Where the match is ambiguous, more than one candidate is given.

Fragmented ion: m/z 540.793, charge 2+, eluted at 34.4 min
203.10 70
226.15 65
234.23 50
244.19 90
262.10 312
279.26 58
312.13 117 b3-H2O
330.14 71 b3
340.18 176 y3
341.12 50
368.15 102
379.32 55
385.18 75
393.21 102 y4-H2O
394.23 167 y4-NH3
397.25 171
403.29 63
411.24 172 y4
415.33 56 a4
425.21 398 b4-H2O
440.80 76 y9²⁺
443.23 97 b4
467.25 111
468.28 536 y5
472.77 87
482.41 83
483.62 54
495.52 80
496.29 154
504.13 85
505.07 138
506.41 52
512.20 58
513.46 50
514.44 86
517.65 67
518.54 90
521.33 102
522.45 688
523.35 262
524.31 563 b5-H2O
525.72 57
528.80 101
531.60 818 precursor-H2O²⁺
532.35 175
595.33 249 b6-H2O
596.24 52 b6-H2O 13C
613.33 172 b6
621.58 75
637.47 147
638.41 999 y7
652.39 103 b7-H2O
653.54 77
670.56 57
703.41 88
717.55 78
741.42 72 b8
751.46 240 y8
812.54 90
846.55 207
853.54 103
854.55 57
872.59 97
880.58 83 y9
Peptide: EAEIVAGAGQK(+8)
Probability correct: 0.99
Also possible: nothing close
Chemical formula: C39[13C]6H77N11[15N]2O17
Cleavages seen: 6 of 10
Protein: Protein translocase subunit SecA 1 (secA1, A6QF62)
Location: 473-483
Protein's organism: Staphylococcus aureus
Residues whose order the peaks leave open: E1-A2, V5-A6, G9-K11

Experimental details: The sample derives from Staphylococcus aureus subsp. aureus str. Newman. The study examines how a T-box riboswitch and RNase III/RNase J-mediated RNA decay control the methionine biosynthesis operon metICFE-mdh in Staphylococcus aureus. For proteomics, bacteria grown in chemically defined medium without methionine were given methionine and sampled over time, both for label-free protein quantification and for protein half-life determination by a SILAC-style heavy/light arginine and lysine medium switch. The digestion used trypsin. Precursor fragmentation: CID. Fragment m/z values are accurate only to about 0.5.